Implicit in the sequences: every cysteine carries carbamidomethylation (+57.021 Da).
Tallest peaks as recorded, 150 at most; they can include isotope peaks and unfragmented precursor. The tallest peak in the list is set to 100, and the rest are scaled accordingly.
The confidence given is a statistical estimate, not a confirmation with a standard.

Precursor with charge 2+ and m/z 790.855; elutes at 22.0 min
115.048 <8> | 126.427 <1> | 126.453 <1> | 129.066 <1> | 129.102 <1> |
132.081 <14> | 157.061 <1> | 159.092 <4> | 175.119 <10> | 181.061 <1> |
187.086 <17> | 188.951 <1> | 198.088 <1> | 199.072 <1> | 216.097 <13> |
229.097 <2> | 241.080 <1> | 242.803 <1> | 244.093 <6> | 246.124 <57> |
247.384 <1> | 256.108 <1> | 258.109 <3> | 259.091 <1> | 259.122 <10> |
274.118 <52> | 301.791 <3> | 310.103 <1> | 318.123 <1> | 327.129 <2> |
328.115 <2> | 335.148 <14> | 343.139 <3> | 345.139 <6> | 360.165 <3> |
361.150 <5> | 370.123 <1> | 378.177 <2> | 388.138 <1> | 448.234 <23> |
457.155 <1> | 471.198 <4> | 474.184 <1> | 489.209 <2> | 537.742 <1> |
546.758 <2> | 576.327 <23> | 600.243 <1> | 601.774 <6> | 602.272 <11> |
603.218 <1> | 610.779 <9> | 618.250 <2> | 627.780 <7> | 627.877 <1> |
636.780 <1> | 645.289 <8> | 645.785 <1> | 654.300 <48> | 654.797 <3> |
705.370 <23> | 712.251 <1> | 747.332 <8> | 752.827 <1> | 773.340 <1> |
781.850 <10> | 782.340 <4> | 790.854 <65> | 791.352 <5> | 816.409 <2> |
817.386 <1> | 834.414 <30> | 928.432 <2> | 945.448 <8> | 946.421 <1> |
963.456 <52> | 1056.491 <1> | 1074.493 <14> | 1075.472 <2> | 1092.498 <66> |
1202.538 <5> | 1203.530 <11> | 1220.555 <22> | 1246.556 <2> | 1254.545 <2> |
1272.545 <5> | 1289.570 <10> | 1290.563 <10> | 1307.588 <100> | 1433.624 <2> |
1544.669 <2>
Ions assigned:
- y1 +R, 175.119
- y2 +C, 335.148
- y3 +L, 448.234
- y4 +K, 576.327
- y5 +E, 705.370
- y6 +E, 834.414
- y7 +E, 963.456
- y8 +E, 1092.498
- y8++, 546.758
- y9 +Q, 1220.555
- y9++, 610.779
- y10 +S, 1307.588
- y10++, 654.300
- y11++ +W, 747.332
- b2 +SW, 274.118
- b3 +S, 361.150
- b4 +Q, 489.209
- b5 +E, 618.250
- b10, 1246.556
- y2-NH3, 318.123
- y6-H2O, 816.409
- y6-NH3, 817.386
- y7-H2O, 945.448
- y7-NH3, 946.421
- y8-H2O, 1074.493
- y8-NH3, 1075.472
- y8-H2O++, 537.742
- y9-H2O, 1202.538
- y9-NH3, 1203.530
- y9-H2O++, 601.774
- y9-NH3++, 602.272
- y10-H2O, 1289.570
- y10-NH3, 1290.563
- y10-H2O++, 645.289
- b2-H2O, 256.108
- b3-H2O, 343.139
- b4-H2O, 471.198
- b5-H2O, 600.243
- a2, 246.124
- parent-H2O++, 781.850
- parent-NH3++, 782.340
- parent++, 790.854
- SQ-H2O internal, 198.088
- SQ internal, 216.097
- EE-H2O internal, 241.080
- QE internal, 258.109
- EE internal, 259.091
- SQE-H2O internal, 327.129
- SQE internal, 345.139
- SQEE internal, 474.184
- imm(W), 159.092
- y10-H2O++ isotope, 645.785
- y10++ isotope, 654.797
- parent++ isotope, 791.352
Peptide matches:
1. SWSQEEEEKLCR - high
Mods: only the fixed ones
Molecular formula: C65H101N19O25S
Protein match: PABS domain-containing protein (SMACR_06606, A0A8S8ZQ55)
Position in protein: 258-269
Organism: Sordaria macrospora
Neutral mass: 1579.695 Da
Residues the ladder does not order: none

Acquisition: Sample origin: Sordaria macrospora. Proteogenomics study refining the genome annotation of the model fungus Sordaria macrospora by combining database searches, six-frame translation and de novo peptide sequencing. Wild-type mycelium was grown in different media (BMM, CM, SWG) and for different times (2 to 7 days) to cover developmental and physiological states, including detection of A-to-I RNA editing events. Sample details: strain: R19027 (wild type); genotype: wild type; genome: PRJNA391581; material: mycelium; time: 7 days; medium: BMM liquid medium; method: trypsin digestion, pH 8. Digestion: trypsin.